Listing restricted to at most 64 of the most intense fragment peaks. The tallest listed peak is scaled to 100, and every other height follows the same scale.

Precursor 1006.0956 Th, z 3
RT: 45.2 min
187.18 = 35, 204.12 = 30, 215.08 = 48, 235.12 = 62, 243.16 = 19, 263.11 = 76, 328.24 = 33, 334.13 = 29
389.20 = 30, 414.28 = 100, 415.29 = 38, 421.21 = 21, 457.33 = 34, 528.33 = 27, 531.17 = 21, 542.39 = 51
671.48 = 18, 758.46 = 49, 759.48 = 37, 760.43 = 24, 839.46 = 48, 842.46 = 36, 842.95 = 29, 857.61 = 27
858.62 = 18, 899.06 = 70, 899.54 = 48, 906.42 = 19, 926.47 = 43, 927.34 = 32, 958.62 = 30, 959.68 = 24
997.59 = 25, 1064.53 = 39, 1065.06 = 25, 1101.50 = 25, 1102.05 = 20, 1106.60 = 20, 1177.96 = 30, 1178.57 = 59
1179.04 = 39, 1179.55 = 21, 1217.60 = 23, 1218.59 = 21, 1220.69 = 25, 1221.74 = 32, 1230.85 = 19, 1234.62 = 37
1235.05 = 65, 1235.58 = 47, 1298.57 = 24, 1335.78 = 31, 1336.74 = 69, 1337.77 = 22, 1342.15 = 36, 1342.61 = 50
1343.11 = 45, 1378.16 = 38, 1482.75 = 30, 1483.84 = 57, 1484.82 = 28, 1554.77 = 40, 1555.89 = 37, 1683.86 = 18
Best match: DFASQINLDMEKYDEC(cam)MSSSEFNQK (90%)
PTMs: carbamidomethylation on C16; Monoisotopic mass: 3015.2572 Da; Share of listed intensity explained: 25%; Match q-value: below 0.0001; Organism: Nitrosopumilus maritimus; Measured neutral mass: 3015.265 Da
Labelled peaks:
* 389.20 = y3
* 839.46 = y7
* 926.47 = y8
* 1217.60 = y10
* 1064.53 = y17++
* 1177.96 = y19++
* 1234.62 = y20++
* 1298.57 = y21++
* 1342.15 = y22++
* 263.11 = b2
* 334.13 = b3
* 421.21 = b4
* 531.17 = b5-H2O
* 235.12 = a2
* 927.34 = y8 13C
* 1218.59 = y10 13C

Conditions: Sample from Nitrosopumilus maritimus SCM1. Sample conditions: strain: SCM1; material: whole cells; medium: trace metal clean medium with 1 mM ammonia. The peptides result from digestion with trypsin. Spectrometer: Orbitrap Fusion. Fragment m/z values are accurate only to about 0.5.